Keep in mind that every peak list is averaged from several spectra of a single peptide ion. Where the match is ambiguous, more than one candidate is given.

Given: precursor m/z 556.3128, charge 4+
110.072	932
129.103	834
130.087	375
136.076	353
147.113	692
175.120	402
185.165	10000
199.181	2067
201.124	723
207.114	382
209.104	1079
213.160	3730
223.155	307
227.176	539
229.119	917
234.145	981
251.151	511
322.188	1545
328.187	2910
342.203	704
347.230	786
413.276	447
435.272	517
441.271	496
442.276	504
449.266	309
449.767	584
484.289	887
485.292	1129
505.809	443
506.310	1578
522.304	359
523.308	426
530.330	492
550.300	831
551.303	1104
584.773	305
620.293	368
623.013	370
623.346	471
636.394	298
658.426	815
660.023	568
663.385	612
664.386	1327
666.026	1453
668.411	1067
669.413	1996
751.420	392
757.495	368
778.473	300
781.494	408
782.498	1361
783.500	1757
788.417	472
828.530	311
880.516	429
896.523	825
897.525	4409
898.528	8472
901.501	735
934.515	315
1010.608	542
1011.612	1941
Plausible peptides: {"LIEFVRPHGSEEAVKELIR": 0.90}
Molecular formula: C100H164N28O29; Intensity explained: 11%; Cleavages seen: 7 of 18; Stretches of unproven order: F4-E12, E16-I18
Fragment matches: imm(H) at 110.072; y1 at 175.120; a2 at 199.181; b2 at 227.176; y4 at 530.330; y16+++ at 623.013; y16+++ M+1 at 623.346; y5 at 658.426; y17+++ at 666.026; y6 at 757.495; y7 at 828.530

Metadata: The sample was prepared from Escherichia coli. Fragmented by HCD.